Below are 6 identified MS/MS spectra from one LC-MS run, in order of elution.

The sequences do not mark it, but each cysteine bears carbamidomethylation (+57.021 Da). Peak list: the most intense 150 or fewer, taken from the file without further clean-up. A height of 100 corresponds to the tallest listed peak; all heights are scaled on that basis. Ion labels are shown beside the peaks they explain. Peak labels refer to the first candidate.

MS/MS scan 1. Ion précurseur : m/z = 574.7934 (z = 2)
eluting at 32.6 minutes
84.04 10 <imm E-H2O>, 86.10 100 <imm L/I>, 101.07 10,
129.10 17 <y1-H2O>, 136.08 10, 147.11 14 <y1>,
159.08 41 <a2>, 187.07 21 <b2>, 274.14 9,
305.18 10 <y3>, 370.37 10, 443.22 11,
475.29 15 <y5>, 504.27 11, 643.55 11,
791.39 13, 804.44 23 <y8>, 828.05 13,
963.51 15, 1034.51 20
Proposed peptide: GESADTLGLTGK
Match probability: 0.90
Formula: C47H81N13O20; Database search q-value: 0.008; Residues whose order the peaks leave open: G1-E2, S3-A4, D5-L7, G8-L9, T10-G11

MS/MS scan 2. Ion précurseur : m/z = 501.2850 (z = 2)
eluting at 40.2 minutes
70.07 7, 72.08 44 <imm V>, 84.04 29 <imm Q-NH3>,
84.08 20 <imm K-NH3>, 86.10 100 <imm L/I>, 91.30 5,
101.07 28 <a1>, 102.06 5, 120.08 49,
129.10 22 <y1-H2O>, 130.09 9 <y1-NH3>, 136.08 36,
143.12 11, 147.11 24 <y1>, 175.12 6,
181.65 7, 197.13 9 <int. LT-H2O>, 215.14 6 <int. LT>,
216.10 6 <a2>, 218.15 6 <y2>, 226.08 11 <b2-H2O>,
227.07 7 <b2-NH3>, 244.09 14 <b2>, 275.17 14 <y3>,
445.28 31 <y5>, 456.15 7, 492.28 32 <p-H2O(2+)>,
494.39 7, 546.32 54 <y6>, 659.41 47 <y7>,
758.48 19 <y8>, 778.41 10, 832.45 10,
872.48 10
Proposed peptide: QDVLTGLGAK
Match probability: 0.99
Formula: C43H76N12O15; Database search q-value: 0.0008; Residues whose order the peaks leave open: Q1-D2, G6-L7

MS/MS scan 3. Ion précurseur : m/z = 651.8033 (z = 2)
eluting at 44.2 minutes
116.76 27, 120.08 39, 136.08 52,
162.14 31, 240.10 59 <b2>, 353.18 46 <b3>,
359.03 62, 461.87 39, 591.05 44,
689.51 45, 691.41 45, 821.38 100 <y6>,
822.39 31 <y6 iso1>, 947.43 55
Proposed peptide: (-17.03)-QQLEEEQM(+15.99)LR
Match probability: 0.90
Formula: C53H87N15O21S; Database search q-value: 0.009; Residues whose order the peaks leave open: Q1-Q2, E5-R10

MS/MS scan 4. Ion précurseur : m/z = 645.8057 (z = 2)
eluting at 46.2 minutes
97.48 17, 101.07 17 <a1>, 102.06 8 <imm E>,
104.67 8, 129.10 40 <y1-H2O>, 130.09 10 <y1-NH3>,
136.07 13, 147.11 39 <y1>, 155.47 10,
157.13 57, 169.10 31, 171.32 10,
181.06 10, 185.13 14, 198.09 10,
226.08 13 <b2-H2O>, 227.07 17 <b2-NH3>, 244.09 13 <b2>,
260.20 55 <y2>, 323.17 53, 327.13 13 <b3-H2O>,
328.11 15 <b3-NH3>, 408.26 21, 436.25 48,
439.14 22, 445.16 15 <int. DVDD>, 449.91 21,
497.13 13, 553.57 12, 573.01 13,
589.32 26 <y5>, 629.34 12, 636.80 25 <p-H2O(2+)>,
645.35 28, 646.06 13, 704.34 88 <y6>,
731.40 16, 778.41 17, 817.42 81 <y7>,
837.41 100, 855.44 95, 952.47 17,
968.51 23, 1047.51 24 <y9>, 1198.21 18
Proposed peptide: QDTELDVDDLK
Match probability: 0.99
Formula: C53H87N13O24; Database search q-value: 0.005; From protein: pyruvate, phosphate dikinase (GSPATT00012163001, A0D0P4); Taxon: Paramecium tetraurelia; Residues whose order the peaks leave open: Q1-D2, T3-E4, V7-D9

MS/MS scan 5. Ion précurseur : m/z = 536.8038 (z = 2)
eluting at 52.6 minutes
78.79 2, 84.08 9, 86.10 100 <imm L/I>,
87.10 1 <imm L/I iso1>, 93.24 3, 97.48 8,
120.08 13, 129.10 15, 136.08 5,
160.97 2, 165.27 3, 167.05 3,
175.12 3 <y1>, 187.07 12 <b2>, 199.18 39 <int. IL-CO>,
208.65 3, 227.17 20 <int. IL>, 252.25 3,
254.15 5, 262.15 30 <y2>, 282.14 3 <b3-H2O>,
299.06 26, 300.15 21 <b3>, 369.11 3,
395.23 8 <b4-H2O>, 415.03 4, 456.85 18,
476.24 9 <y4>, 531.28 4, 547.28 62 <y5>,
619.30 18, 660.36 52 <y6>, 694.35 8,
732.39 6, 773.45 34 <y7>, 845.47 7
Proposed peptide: EGILLAVDSR
Match probability: 0.99
Formula: C46H81N13O16; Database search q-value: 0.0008; Residues whose order the peaks leave open: E1-G2, V7-D8

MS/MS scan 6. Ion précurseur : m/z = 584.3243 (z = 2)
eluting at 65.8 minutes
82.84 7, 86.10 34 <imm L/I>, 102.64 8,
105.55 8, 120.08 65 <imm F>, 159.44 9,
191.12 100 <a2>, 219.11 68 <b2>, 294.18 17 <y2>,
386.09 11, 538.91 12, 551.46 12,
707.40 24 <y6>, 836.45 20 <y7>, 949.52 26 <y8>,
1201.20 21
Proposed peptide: AFLETAQLFK
Match probability: 0.90
Formula: C56H86N12O15; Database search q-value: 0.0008; From protein: Thioredoxin domain-containing protein (GSPATT00001946001, A0D787); Taxon: Paramecium tetraurelia; Residues whose order the peaks leave open: A1-F2, T5-L8, F9-K10

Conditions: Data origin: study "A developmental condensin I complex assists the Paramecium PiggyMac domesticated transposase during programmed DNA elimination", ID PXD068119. Sample source (organism): Paramecium tetraurelia. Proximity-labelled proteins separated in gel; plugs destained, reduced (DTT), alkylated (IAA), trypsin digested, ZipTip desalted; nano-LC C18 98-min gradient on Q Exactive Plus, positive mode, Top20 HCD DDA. The proteins had been digested by trypsin.